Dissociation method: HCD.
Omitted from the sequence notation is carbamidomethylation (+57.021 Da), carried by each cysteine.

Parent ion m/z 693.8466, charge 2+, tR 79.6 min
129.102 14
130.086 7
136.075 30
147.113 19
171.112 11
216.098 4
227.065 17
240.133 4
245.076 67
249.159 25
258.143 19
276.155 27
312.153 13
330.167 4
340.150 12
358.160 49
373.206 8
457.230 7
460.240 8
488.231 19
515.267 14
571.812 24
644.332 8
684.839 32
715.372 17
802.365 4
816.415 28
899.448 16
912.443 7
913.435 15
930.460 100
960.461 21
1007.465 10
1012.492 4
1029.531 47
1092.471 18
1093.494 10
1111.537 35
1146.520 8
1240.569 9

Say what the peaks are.
- 129.102: y1-H2O
- 130.086: y1-NH3
- 147.113: y1
- 216.098: int. NT
- 227.065: b2-H2O
- 245.076: b2
- 258.143: y2-H2O
- 276.155: y2
- 330.167: a3
- 340.150: b3-H2O
- 358.160: b3
- 457.230: b4
- 488.231: y4
- 515.267: y9++
- 571.812: y10++
- 644.332: y5
- 684.839: precursor-H2O++
- 715.372: y6
- 816.415: y7
- 899.448: b8
- 912.443: y8-H2O
- 913.435: y8-NH3
- 930.460: y8
- 1012.492: y9-NH3
- 1029.531: y9
- 1111.537: b10
- 1240.569: b11

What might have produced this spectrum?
{"EDIVNTARPDEK": "99%"}
Another precursor seems to contribute: LGAGEGGEASVSPEK/2 at m/z 694.34, with b2 171.112, y3 373.206, y4 460.240, y10 960.461, y12 1146.520